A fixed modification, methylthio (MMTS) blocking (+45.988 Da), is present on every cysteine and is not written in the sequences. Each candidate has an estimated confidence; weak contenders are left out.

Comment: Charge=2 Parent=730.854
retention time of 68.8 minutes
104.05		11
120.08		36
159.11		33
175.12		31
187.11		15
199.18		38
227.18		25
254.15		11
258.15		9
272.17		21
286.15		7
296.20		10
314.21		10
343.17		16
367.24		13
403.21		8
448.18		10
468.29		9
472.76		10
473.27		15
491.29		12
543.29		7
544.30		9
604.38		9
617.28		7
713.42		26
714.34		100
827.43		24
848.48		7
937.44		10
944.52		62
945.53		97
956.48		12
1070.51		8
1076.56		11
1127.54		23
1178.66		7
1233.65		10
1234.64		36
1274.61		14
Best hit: SVFGNELPCPVPR (99%)
Modifications: only the fixed ones
Formula: C64H101N17O18S2
Explained intensity: 41%
Protein: NPC intracellular sterol transporter 1-related protein 1 (NCR1, Q12200)
Residues: 33-45
Order not shown by the fragments: S1-V2, P10-V11
Peaks accounted for: 120.08 [immonium F], 159.11 [a2], 175.12 [y1], 187.11 [b2], 272.17 [y2], 448.18 [int(FGNE)], 468.29 [y4], 617.28 [y5], 714.34 [y6], 827.43 [y7], 956.48 [y8], 1070.51 [y9], 1127.54 [y10], 1274.61 [y11]

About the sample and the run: The sample was prepared from Saccharomyces cerevisiae. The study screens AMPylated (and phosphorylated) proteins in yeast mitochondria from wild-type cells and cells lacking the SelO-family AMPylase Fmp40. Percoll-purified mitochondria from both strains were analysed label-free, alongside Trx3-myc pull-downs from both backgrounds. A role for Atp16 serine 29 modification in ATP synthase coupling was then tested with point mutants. Recorded for this sample: material: mitochondria; method: Orbitrap Exploris 480, DDA positive mode. The proteins underwent trypsin digestion.